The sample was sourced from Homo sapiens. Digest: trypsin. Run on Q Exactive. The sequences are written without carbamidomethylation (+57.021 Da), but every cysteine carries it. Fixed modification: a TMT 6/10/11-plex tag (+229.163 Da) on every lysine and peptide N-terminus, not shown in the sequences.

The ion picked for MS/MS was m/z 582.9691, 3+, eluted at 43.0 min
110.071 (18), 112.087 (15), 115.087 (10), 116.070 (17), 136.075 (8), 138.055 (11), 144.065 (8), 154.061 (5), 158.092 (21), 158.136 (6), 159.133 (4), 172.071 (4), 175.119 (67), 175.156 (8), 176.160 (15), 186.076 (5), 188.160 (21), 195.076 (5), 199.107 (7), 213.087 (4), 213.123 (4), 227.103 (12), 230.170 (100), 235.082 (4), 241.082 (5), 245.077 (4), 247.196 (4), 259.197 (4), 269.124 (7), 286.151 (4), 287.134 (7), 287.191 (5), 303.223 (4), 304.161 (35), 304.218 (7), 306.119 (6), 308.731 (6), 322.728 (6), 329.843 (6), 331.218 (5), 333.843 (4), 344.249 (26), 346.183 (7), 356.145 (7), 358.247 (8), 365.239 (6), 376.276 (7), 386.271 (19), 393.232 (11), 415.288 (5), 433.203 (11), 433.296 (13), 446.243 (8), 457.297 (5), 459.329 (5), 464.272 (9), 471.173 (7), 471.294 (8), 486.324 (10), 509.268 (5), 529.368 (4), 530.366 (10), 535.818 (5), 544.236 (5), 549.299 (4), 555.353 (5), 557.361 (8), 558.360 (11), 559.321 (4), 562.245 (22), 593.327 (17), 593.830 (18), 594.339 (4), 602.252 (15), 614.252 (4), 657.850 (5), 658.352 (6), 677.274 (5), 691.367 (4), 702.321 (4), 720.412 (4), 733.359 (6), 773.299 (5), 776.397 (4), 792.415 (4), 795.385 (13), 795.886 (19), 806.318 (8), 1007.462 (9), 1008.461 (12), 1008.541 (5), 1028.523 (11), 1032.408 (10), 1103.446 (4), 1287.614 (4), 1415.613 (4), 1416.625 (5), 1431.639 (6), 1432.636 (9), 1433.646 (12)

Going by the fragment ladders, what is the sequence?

The precursor, m/z 582.9691 with charge state 3+, has neutral mass 1745.885 Da.

y series, read from the C-terminus, beginning at water plus a proton (19.018):
y1 175.119: +156.101 = R
y2 304.161: +129.042 = E
y3 433.203: +129.042 = E
y4 562.245: +129.042 = E
y5 677.274: +115.029 = D
y6 806.318: +129.044 = E
y8 1032.408: +226.090 = a gap that could be E + P
y9 1103.446: +71.038 = A
Taking the last y ion from MH+ leaves 643.45 = a gap that could be G + K(+229.16), after taking off the terminal +229.16

The steps fix {643.45}A{226.090}EDEEER, where a mass stands for residues that they leave open.

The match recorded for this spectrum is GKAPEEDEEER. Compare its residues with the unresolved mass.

Gap 643.45 -> [TMT6plex]-GK[TMT6plex] (643.442)
Gap 226.090 -> PE (226.095)
Whole peptide: calculated 1745.884 Da, measured 1745.885.

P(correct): 0.99
Interpreted peaks:
112.087	immonium R-NH3
158.092	y(1)-NH3
175.119	y(1)
230.170	cleaved tag
259.197	a(1)
286.151	y(2)-H2O
287.134	y(2)-NH3
287.191	b(1)
304.161	y(2)
322.728	b(2)^2
356.145	internal PEE
358.247	b(3)^2
433.203	y(3)
471.173	internal PEED
471.294	b(5)^2
535.818	b(6)^2
544.236	y(4)-H2O
562.245	y(4)
593.327	b(7)^2
593.830	b(7)^2 M+1
657.850	b(8)^2
658.352	b(8)^2 M+1
677.274	y(5)
806.318	y(6)
1032.408	y(8)
1103.446	y(9)